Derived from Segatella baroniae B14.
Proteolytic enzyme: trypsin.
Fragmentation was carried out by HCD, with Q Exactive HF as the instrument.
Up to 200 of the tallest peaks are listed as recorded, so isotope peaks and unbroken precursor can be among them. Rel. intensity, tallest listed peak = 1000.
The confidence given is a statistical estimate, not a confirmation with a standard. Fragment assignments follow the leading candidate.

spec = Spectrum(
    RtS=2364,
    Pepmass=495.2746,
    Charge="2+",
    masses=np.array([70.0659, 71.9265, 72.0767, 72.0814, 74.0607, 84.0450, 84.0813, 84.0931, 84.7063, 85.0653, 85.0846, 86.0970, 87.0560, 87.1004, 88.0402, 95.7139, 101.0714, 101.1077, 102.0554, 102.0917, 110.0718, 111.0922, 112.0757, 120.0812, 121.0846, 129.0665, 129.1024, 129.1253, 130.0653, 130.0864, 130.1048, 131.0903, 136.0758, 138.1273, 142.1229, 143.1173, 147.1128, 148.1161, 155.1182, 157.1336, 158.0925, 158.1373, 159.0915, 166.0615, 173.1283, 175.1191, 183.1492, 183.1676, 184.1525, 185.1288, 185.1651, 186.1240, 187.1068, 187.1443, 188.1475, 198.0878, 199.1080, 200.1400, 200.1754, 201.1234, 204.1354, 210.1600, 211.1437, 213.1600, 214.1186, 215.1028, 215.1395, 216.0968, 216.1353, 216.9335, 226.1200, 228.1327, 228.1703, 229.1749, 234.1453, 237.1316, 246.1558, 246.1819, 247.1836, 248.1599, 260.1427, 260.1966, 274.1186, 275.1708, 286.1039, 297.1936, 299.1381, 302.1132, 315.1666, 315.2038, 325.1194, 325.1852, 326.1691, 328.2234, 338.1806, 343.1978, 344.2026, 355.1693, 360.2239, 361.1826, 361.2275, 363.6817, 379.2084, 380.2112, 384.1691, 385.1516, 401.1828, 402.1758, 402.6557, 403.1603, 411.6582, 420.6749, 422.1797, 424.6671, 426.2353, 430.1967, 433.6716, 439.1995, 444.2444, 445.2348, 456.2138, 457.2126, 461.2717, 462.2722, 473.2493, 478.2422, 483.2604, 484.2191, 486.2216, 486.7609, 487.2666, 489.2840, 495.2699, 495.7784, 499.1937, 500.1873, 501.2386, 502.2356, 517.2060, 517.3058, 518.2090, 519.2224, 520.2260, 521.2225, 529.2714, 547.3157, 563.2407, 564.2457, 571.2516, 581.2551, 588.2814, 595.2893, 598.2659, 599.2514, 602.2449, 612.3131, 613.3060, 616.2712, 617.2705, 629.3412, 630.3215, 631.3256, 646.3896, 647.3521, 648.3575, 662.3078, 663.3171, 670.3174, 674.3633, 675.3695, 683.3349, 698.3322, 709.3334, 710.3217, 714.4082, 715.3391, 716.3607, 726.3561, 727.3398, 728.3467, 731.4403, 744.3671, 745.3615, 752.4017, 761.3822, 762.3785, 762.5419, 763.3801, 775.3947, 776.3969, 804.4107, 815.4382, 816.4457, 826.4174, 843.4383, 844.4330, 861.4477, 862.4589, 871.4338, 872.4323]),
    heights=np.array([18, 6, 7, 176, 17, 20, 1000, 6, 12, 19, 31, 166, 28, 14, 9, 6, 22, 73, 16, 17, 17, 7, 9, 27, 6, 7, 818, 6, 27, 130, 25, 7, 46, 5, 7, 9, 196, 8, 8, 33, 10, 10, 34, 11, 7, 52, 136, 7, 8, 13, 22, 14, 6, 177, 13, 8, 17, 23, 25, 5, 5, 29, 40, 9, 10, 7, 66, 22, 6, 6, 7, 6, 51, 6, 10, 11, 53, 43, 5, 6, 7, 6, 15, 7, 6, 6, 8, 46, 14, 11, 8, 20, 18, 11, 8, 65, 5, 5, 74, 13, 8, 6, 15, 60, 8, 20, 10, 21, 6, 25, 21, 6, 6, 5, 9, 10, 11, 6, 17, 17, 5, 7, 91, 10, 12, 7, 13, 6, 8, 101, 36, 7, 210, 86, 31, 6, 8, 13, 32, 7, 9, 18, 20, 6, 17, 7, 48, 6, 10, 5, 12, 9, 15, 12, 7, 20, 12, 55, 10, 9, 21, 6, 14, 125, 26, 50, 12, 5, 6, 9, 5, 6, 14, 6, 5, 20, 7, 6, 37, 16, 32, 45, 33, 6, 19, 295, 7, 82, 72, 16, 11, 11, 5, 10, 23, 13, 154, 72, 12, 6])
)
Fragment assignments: y1 +K (147.1128); y2 +V (246.1819); y3 +N (360.2239); y4 +T (461.2717); y5 +W (647.3521); y6 +D (762.3785); y7 +V (861.4477); b2 +KV (228.1703); b3 +D (343.1978); b4 +W (529.2714); b5 +T (630.3215); b6 +N (744.3671); b7 +V (843.4383); y1-H2O (129.1024); y1-NH3 (130.0864); y4-NH3 (444.2444); y5-H2O (629.3412); b2-H2O (210.1600); b2-NH3 (211.1437); b3-H2O (325.1852); b3-NH3 (326.1691); b5-H2O (612.3131); b6-H2O (726.3561); b6-NH3 (727.3398); b6-H2O 2+ (363.6817); b7-NH3 (826.4174); a1 (101.1077); a2 (200.1754); a3 (315.2038); a7 (815.4382); precursor-NH3 2+ (486.7609); internal-TNV (315.1666); internal-WTN-H2O (384.1691); internal-DWT-H2O (385.1516); internal-VDW (401.1828); internal-WTN (402.1758); internal-DWT (403.1603); internal-DWTN (517.2060); imm V (72.0814); imm T (74.0607); imm K-NH3 (84.0813); imm N (87.0560); imm D (88.0402); imm W (159.0915); y1-NH3 iso1 (131.0903); y1 iso1 (148.1161); b2 iso1 (229.1749); y2 iso1 (247.1836); b3 iso1 (344.2026); y3 iso1 (361.2275); y4 iso1 (462.2722); precursor-NH3 2+ iso1 (487.2666); internal-DWTN iso1 (518.2090); b5 iso1 (631.3256); y5 iso1 (648.3575); b6-NH3 iso1 (728.3467); y6 iso1 (763.3801); a7 iso1 (816.4457); y7 iso1 (862.4589)
Matches:
1. KVDWTNVK | high, 99%
Calculated mass: 988.5342 Da
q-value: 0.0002
Neutral mass: 988.535 Da
Stretches of unproven order: none